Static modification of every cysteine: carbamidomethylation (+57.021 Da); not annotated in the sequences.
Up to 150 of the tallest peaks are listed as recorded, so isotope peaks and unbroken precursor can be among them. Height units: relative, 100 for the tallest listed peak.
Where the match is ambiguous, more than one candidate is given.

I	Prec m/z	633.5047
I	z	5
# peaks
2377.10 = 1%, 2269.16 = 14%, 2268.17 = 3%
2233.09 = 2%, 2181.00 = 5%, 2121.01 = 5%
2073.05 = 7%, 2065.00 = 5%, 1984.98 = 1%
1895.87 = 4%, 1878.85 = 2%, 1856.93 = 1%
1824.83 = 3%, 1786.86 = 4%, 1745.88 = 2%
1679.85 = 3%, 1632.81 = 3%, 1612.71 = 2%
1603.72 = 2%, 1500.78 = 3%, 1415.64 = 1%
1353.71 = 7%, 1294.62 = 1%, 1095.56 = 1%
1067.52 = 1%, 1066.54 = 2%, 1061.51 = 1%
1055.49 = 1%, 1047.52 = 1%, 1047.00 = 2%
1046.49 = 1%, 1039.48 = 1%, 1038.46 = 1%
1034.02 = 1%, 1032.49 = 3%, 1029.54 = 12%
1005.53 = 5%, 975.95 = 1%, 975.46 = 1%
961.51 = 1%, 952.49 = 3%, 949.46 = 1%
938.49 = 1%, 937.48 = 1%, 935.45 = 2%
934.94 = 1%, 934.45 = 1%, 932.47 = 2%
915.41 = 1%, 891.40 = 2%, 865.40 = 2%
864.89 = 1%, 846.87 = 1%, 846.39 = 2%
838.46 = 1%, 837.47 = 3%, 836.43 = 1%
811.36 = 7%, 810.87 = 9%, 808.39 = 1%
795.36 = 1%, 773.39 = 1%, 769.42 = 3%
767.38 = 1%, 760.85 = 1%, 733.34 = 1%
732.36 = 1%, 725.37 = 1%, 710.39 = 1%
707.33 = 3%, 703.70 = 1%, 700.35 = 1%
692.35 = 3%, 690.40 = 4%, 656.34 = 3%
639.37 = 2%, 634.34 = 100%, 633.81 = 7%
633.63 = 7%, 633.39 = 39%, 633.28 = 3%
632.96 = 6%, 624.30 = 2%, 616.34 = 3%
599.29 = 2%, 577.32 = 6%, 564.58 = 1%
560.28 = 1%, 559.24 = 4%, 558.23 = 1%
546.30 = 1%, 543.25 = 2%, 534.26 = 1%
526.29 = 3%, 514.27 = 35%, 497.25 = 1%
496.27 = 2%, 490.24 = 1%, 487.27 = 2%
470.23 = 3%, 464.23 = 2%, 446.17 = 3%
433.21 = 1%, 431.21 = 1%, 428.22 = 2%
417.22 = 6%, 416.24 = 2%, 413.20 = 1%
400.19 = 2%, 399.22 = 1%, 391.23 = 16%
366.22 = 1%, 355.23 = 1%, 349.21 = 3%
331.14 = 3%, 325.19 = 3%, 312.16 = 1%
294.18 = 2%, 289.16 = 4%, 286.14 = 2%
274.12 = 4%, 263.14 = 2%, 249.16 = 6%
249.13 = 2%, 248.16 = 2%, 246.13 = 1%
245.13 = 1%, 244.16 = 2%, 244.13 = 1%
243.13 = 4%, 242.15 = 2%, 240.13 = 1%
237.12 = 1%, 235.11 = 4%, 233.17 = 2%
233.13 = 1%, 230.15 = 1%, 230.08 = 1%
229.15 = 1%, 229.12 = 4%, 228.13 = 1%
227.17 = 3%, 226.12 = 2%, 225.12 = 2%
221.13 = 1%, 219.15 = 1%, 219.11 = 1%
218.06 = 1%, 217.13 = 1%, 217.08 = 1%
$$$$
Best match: ICGLDPSSTLGIYFEVVNQHNAPVPQGGR, carrying a calcium ion in place of two protons (+37.947 Da) at an undetermined site - 40%
Peak annotations: 246.13 a2+; 249.13 y5-NH3++; 274.12 b2+; 286.14 int(GLD); 289.16 y3+; 294.18 int(PVP); 325.19 int(VPQ); 331.14 b3+; 400.19 y4-NH3+; 413.20 int(LDPS); 417.22 y4+; 446.17 int(CGLD); 497.25 y5-NH3+; 514.27 y5+; 559.24 b5+; 707.33 y19+++; 710.39 y7+; 975.46 y17++; 1294.62 y24-NH3++; 1786.86 y16+; 2233.09 y20+

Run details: The sample originates from Mus musculus. The study asks how deficiency of insulin-degrading enzyme (IDE) affects protein homeostasis and the unfolded protein response in pancreatic beta cells. Islets from three IDE knockout and three wild-type non-obese diabetic (NOD) mice were compared by label-free proteomics, each sample injected three times. Sample details: strain: NOD; material: pancreatic islets. The digest was prepared with trypsin. Note that the instrument was timsTOF. These are deconvoluted peaks, so an ion of higher charge, the precursor included, can appear at its 1+ m/z.